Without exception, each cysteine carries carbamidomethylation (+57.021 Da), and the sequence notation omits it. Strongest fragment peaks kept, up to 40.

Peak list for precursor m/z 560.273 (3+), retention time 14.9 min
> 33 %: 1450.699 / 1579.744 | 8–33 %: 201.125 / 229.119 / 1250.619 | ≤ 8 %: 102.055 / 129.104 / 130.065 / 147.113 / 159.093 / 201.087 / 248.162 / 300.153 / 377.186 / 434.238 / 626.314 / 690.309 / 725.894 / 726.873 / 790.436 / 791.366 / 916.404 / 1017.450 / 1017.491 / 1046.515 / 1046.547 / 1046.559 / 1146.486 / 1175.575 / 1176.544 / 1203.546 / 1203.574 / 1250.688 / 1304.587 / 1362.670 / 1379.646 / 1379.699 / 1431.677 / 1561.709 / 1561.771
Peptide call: VEAEGFPREETWTK, firm
Mods: none
Chemical formula: C75H111N19O25
Explained intensity: 81%
Bond coverage: 8 of 13
Stretches of unproven order: G5-F6, P7-T11
Peaks accounted for:
ion	m/z
immonium E	102.055
y1-H2O+	129.104
y1+	147.113
immonium W	159.093
EA internal	201.087
a2+	201.125
b2+	229.119
y2+	248.162
b3+	300.153
y3+	434.238
y8+	1046.515
y9-H2O+	1175.575
y10+	1250.619
y11+	1379.646
b12+	1431.677
y12+	1450.699
y13-H2O+	1561.709
y13+	1579.744

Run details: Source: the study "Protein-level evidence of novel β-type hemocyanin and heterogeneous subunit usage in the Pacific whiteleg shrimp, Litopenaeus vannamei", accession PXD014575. Source organism: Penaeus vannamei. The sample: material: hemolymph. The protein sample was treated with trypsin for digestion. Instrument for these spectra: TripleTOF 5600.